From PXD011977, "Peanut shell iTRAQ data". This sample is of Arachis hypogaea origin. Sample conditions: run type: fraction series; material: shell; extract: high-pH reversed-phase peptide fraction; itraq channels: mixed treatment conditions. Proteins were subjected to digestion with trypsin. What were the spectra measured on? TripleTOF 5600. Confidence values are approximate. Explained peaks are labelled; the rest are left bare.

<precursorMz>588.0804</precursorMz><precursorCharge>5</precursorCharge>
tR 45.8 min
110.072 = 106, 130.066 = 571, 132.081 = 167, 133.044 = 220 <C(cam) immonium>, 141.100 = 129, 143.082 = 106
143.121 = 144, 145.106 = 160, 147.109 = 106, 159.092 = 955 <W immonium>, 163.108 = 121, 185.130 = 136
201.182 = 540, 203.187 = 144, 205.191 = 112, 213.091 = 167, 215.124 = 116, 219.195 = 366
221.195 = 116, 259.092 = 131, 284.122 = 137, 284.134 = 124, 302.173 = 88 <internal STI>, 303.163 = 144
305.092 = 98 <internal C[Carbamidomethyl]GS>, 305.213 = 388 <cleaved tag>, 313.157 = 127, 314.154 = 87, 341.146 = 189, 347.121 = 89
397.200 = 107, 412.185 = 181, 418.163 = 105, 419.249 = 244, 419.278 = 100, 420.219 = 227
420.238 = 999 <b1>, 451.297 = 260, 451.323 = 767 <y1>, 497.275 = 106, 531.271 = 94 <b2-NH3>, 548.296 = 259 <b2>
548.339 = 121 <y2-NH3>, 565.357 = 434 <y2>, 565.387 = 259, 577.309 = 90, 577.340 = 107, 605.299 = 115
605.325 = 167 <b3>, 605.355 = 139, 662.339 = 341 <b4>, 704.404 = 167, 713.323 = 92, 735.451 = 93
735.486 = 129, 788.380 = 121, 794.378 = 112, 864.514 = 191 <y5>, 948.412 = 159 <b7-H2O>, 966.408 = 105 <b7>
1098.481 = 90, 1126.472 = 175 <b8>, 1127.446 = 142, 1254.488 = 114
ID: [iTRAQ8plex]-DQGGC[Carbamidomethyl]GSC[Carbamidomethyl]WAFSTIAAVEGINK[iTRAQ8plex] [0.90]
Mods: an iTRAQ 8-plex tag on the N-terminus, carbamidomethylation on C5, carbamidomethylation on C8 and an iTRAQ 8-plex tag on K22
Molecular formula: C112[13C]14H198N34[15N]2O40S2
Calculated mass: 2935.4418 Da
Precursor mass error: -25.9 ppm
Bond coverage: 9 of 21
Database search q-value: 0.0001